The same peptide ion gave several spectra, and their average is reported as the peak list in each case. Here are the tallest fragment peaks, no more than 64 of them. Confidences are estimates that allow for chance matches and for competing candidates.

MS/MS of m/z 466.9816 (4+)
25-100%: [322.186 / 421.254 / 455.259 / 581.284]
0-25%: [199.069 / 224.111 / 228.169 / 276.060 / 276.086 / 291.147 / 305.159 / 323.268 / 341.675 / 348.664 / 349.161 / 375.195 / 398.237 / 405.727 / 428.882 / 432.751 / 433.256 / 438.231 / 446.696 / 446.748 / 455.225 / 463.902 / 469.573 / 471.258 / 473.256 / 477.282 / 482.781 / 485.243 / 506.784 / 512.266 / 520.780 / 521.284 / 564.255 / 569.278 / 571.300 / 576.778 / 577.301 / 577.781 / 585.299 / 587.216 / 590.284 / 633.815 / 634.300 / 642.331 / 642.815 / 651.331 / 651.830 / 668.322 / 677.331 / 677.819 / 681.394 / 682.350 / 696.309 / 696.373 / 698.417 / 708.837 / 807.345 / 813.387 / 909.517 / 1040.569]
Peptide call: VKIKDNPNMEDC(+57.02)VFR [99%]
Modified residues: carbamidomethylation on C12
Order not fixed by the main ion series: V1-K2, I3-N6, F14-R15
Peaks accounted for: 228.169 (b2+) | 276.060 (internal DC(+57.02)) | 291.147 (y4++) | 305.159 (y2-NH3+) | 322.186 (y2+) | 348.664 (y5++) | 398.237 (b7++) | 421.254 (y3+) | 428.882 (b11+++) | 446.748 (b8-NH3++) | 455.225 (internal KDNP) | 455.259 (b8++) | 471.258 (internal IKDN) | 512.266 (b9-NH3++) | 520.780 (b9++) | 521.284 (b9++ iso1) | 581.284 (y4+) | 585.299 (b10++) | 587.216 (internal PNMED) | 633.815 (b11-H2O++) | 634.300 (b11-NH3++) | 642.815 (b11++) | 681.394 (b6-NH3+) | 696.309 (y5+) | 698.417 (b6+) | 807.345 (y6-H2O+) | 909.517 (b8+)

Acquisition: The sample comes from Zea mays. Tandem mass spectra were obtained by CID.